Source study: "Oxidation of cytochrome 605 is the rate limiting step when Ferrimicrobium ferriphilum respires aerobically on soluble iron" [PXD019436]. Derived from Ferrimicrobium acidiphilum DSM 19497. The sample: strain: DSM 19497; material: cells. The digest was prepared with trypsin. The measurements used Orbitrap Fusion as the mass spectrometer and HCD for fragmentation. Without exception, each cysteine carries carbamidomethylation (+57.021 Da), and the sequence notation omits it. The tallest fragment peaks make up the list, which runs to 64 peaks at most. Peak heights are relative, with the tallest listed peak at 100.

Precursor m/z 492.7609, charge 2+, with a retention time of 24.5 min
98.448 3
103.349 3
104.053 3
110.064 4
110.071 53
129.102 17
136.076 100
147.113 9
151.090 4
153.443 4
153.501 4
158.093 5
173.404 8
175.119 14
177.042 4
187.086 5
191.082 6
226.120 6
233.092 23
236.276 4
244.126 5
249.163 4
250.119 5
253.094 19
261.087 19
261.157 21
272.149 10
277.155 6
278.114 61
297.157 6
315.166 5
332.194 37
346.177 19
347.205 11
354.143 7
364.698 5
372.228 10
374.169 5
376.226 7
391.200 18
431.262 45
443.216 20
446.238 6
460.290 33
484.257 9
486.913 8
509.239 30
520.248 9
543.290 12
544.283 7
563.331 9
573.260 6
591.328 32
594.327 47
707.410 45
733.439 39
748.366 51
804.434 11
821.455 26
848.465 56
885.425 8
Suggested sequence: YNLYVANK
ID confidence: secure
Modified residues: none
Cleavages seen: 7 of 7
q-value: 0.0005
From protein: Bacterial extracellular solute-binding protein (FEAC_02050, A0A0D8FX36)
Residues: 137-144
Protein's organism: Ferrimicrobium acidiphilum
Precursor neutral mass: 983.507 Da
Peptide ends: one end was not made by the enzyme
Peaks accounted for:
129.102	y1-H2O
136.076	immonium Y
147.113	y1
250.119	a2
261.087	b2-NH3
261.157	y2
277.155	internal-LY
278.114	b2
315.166	y3-NH3
332.194	y3
374.169	b3-NH3
376.226	internal-LYV
391.200	b3
431.262	y4
594.327	y5
707.410	y6
804.434	y7-NH3
821.455	y7